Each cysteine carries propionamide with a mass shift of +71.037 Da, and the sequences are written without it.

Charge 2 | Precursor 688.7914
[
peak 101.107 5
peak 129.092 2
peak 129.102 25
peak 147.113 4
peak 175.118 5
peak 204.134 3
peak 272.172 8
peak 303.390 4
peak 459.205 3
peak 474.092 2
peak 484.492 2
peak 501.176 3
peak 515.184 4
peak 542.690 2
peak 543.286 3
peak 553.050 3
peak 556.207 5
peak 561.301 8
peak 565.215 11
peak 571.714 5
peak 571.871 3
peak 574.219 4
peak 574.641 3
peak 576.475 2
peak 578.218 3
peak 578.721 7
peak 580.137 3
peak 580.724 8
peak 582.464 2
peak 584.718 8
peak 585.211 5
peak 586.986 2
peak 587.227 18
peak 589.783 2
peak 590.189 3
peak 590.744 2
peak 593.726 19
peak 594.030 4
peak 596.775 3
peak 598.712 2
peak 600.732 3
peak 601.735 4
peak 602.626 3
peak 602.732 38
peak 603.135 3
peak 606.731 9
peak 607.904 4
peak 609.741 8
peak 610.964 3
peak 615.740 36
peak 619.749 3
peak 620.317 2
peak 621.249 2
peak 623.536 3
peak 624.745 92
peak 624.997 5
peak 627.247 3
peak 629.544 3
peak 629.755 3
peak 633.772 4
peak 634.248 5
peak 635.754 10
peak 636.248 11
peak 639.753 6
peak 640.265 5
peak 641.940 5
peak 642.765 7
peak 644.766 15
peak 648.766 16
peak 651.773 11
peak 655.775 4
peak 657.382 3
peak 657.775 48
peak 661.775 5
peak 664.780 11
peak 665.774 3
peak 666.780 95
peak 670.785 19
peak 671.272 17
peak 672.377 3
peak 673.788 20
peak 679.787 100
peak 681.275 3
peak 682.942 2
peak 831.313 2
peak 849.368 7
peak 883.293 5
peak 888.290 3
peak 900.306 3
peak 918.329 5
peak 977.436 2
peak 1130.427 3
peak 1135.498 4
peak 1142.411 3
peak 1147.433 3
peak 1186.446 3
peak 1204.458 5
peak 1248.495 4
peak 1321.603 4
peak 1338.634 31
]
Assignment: KTTQSGQMSGEGK and a calcium ion in place of two protons (+37.947 Da), position not fixed by the fragments, probability 0.85 or something else, probability 0.15
Protein match: Cleavage and polyadenylation specificity factor subunit 6 (CPSF6, Q16630) | Residues: 173-185 | Organism: Homo sapiens | Neutral mass: 1375.568 Da
Peak assignments: 679.787 is prec-H2O++; 624.745 is y12++; 615.740 is b12++; 129.102 is y1-H2O; 587.227 is b11++; 565.215 is y11-H2O++; 606.731 is b12-H2O++; 578.721 is b11-NH3++; 101.107 is a1; 918.329 is y9; 1248.495 is y12; 147.113 is y1; 574.219 is y11++; 515.184 is y5; 204.134 is y2; 578.218 is b11-H2O++; 1147.433 is y11

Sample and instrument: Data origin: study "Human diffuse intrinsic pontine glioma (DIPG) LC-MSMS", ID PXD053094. Organism: Homo sapiens. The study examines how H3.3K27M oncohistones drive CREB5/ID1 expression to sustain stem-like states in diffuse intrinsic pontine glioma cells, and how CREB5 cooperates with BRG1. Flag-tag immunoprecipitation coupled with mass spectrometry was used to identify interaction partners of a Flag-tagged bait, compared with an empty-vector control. Conditions of this sample: material: anti-Flag immunoprecipitate from whole-cell lysate; extract: Flag affinity pull-down, SDS-PAGE gel bands. Digestion enzyme: trypsin. Instrument: Q Exactive HF; fragmentation: HCD.